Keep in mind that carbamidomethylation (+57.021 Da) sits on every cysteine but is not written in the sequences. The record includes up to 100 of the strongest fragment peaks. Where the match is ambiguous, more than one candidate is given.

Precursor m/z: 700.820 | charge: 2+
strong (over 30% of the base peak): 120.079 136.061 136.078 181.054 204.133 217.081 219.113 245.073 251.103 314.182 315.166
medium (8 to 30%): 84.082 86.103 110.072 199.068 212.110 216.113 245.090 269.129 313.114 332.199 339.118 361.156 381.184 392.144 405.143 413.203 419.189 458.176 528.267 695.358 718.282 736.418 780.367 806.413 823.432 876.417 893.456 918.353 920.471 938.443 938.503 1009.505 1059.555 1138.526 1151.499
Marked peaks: y2 +GK (204.133), y3 +Q (332.199), y8 (823.432), y9 +D (938.443), y10 +A (1009.505), b2 +DE (245.073), b3 +F (392.144), y3-H2O (314.182), y3-NH3 (315.166), y8-NH3 (806.413), a2 (217.081), internal-FA (219.113), internal-SY (251.103), imm(F) (120.079), imm(Y) (136.078)
Putative peptide: DEFADGASYLQGK (prob. 0.99)
Calculated mass: 1399.6256 Da
Matched intensity: 49%
Bonds covered: 6 of 12
Source protein: Ketol-acid reductoisomerase (NADP(+)) (ilvC, A6TGG1)
Position in protein: 26-38
Observed mass: 1399.625 Da
Stretches of unproven order: D1-E2, G6-L10, G12-K13

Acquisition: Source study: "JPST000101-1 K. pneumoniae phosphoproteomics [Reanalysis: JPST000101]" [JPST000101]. organism=Klebsiella pneumoniae. Sample conditions: extract: phosphopeptide enrichment. Peptides were generated by digestion with trypsin. Instrument | TripleTOF 5600.